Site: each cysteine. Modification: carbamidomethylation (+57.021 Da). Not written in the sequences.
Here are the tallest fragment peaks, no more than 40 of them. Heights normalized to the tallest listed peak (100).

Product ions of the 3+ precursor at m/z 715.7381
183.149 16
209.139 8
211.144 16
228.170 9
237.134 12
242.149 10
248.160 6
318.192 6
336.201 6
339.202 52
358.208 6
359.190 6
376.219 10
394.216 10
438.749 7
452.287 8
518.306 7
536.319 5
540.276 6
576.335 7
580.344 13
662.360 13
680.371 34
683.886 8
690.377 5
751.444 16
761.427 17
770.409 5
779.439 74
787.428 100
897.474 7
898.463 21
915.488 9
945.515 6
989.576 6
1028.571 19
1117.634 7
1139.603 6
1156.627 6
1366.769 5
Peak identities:
ion	m/z
y2 +TK	248.160
y3 +Q	376.219
y5 +SI	576.335
y6 +N	690.377
y7 +P	787.428
y7²⁺	394.216
y8 +Q	915.488
y9 +L	1028.571
y10 +Q	1156.627
y12 +PL	1366.769
y12²⁺	683.886
b2 +HV	237.134
b3 +V	336.201
b5 +SI	536.319
b7 +SG	680.371
b8 +V	779.439
b9²⁺ +P	438.749
b10 +L	989.576
b11 +Q	1117.634
y3-H2O	358.208
y3-NH3	359.190
y7-NH3	770.409
y8-H2O	897.474
y8-NH3	898.463
y10-NH3	1139.603
b3-H2O	318.192
b5-H2O	518.306
b7-H2O	662.360
b8-H2O	761.427
a2	209.139
a8	751.444
int PL-CO	183.149
int PL	211.144
int LQ	242.149
int PLQ	339.202
int PLQL	452.287
int PNSIQ	540.276
int PLQLQ	580.344
ID: HVVSISGVPLQLQPNSIQTK
How sure: 0.99
PTMs: none
Explained intensity: 98%
Protein: Natural killer cell receptor 2B4 (CD244, Q9BZW8)
Species: Homo sapiens
Measured neutral mass: 2144.192 Da
Stretches of unproven order: H1-V2, S4-I5, S6-G7, S16-I17, T19-K20

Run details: Taxon: Homo sapiens. The method of fragmentation was HCD.